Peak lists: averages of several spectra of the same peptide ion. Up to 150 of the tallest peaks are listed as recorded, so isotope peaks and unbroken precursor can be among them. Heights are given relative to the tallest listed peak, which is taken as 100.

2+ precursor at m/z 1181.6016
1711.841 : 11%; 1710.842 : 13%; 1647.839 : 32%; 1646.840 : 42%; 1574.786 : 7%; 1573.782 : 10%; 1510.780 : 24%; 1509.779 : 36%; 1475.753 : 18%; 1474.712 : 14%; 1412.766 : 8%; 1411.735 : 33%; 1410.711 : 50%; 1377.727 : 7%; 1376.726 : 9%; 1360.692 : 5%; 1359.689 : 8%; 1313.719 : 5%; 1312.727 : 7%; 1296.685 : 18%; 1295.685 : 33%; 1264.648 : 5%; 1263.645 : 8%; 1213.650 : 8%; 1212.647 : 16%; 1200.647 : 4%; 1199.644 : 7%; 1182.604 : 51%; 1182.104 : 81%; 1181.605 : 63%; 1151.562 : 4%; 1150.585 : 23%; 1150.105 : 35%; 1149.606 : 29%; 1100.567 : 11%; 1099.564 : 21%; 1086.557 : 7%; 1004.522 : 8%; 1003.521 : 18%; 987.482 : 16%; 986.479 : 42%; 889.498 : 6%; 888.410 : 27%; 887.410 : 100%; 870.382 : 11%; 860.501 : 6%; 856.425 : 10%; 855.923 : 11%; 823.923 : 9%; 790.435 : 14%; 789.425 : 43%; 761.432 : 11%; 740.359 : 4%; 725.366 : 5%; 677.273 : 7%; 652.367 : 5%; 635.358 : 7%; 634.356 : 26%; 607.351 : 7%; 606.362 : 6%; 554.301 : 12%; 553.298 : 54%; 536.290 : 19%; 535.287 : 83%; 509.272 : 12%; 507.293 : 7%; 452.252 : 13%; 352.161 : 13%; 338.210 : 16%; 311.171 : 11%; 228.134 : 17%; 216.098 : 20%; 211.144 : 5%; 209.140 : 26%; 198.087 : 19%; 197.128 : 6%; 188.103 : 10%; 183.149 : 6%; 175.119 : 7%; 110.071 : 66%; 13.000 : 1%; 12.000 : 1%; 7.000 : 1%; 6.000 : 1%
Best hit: Q[Gln->pyro-Glu]LINTVHVDM[Oxidation]LIVPLRDEEE (almost certain, 99%)
Elemental formula: C103H168N26O35S; Calculated mass: 2361.1886 Da; Matched intensity: 91%; Backbone bonds with an ion: 12 of 19; Protein match: Universal stress protein A (uspA, P0AED0); Taxon: Escherichia coli; Residues the ladder does not order: Q1-I3, P14-L15, R16-E20
Marked peaks:
| m/z | ion |
|---|---|
| 677.273 | y5+ |
| 887.410 | y7+ |
| 986.479 | y8+ |
| 1099.564 | y9+ |
| 1212.647 | y10+ |
| 1359.689 | y11+ |
| 1474.712 | y12+ |
| 1573.782 | y13+ |
| 1710.842 | y14+ |
| 855.923 | y14++ |
| 338.210 | b3+ |
| 452.252 | b4+ |
| 553.298 | b5+ |
| 652.367 | b6+ |
| 789.425 | b7+ |
| 1003.521 | b9+ |
| 1263.645 | b11+ |
| 1376.726 | b12+ |
| 870.382 | y7-NH3+ |
| 1295.685 | y11-CH4SO+ |
| 1410.711 | y12-CH4SO+ |
| 1509.779 | y13-CH4SO+ |
| 1646.840 | y14-CH4SO+ |
| 823.923 | y14-CH4SO++ |
| 535.287 | b5-H2O+ |
| 634.356 | b6-H2O+ |
| 1086.557 | b10-CH4SO+ |
| 1199.644 | b11-CH4SO+ |
| 1312.727 | b12-CH4SO+ |
| 197.128 | a2+ |
| 761.432 | a7+ |
| 1149.606 | p-CH4SO++ |
| 1181.605 | p++ |
| 183.149 | internal PL-CO |
| 188.103 | internal NT-CO |
| 198.087 | internal NT-H2O |
| 211.144 | internal PL |
| 216.098 | internal NT |
| 228.134 | internal IN |
| 352.161 | internal HVD |
| 740.359 | internal PLRDEE |
| 110.071 | imm. H |
| 536.290 | b5-H2O+ M+1 |
| 554.301 | b5+ M+1 |
| 635.358 | b6-H2O+ M+1 |
| 790.435 | b7+ M+1 |
| 856.425 | y14++ M+1 |
| 888.410 | y7+ M+1 |
| 987.482 | y8+ M+1 |
| 1004.522 | b9+ M+1 |
| 1100.567 | y9+ M+1 |
| 1150.105 | p-CH4SO++ M+1 |
| 1182.104 | p++ M+1 |
| 1182.604 | p++ M+2 |
| 1200.647 | b11-CH4SO+ M+1 |
| 1213.650 | y10+ M+1 |
| 1264.648 | b11+ M+1 |
| 1296.685 | y11-CH4SO+ M+1 |
| 1313.719 | b12-CH4SO+ M+1 |
| 1360.692 | y11+ M+1 |
| 1377.727 | b12+ M+1 |
| 1411.735 | y12-CH4SO+ M+1 |
| 1510.780 | y13-CH4SO+ M+1 |
| 1574.786 | y13+ M+1 |
| 1647.839 | y14-CH4SO+ M+1 |
| 1711.841 | y14+ M+1 |

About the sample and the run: Source species: Escherichia coli. The fragments were produced by HCD.